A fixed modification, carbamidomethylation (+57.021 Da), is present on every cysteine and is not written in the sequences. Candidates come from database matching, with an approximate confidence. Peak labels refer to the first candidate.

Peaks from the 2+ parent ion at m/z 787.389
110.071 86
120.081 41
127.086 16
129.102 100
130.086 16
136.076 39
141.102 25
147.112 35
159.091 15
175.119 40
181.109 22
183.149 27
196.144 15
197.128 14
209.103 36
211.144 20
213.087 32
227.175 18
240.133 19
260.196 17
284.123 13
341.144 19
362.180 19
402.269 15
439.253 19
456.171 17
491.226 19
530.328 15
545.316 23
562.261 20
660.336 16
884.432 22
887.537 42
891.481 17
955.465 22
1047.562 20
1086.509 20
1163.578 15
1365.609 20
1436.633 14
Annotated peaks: imm. F 120.08; y1-18 129.10; y1-17 130.09; a2 141.10; y1 147.11; y2 260.20; b3 284.12; internal PDQ 341.14; y4 402.27; internal PDQD 456.17; y5 530.33; y8 887.54; y9 1047.56
Ranked matches:
1. APDQDCPFIQAAIK (0.99)
PTMs: only the fixed ones; Explained intensity: 37%; Source protein: ELMO domain-containing protein (DPMN_175949, A0A9D4E635); Residues: 391-404; Residues whose order the peaks leave open: A1-D3, Q4-D5, P7-I9

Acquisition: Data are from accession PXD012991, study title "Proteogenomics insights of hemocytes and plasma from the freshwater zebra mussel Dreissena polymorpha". Taxon: Dreissena polymorpha. Proteins were subjected to digestion with trypsin. Instrument = Q Exactive.